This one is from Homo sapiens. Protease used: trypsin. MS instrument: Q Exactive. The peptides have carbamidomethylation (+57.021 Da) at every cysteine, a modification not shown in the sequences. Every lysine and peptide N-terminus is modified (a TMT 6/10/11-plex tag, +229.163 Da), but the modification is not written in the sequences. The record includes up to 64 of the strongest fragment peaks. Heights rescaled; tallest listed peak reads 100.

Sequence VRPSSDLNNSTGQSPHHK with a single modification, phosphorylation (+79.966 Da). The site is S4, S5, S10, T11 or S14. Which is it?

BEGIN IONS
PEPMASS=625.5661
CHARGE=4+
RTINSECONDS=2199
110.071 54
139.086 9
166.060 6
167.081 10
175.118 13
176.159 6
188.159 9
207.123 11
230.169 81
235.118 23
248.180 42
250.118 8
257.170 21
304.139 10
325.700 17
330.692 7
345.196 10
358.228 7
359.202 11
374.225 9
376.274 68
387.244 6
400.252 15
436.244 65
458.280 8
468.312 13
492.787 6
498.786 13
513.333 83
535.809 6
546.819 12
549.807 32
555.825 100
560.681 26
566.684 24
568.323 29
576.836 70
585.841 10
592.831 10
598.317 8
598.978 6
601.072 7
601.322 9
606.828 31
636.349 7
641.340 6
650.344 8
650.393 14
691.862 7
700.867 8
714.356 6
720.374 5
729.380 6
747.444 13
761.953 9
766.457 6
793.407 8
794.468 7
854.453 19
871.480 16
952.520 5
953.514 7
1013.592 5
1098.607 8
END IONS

Modification at S14 explains b11++ at 700.867, b12++ at 729.380 and b13++ at 793.407; modification at T11 does not. The fragment evidence, b10++ at 650.344, b11++ at 700.867 and b13++ at 793.407, agrees with S14 but not with S10. Fits S14, not S5: b6++ at 436.244, b8++ at 549.807 and b9++ at 606.828. The modification is located at S14, i.e. VRPSSDLNNSTGQS(ph)PHHK.

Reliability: good, 90%
Peaks accounted for: y1 (376.27), y2 (513.33), y2++ (257.17), y3 (650.39), y3++ (325.70), y4 (747.44), y4++ (374.23), b6 (871.48), b6++ (436.24), b7++ (492.79), b8 (1098.61), b8++ (549.81), b9++ (606.83), b10++ (650.34), b11++ (700.87), b12++ (729.38), b13++ (793.41), b2-NH3 (468.31), b6-NH3 (854.45), b9-NH3++ (598.32), b10-H2O++ (641.34), b11-H2O++ (691.86), b12-H2O++ (720.37), prec-H3PO4++++ (601.07), internal PH-CO (207.12), internal PH (235.12), imm(H) (110.07), intact tag (230.17), prec-H3PO4++++ 13C (601.32)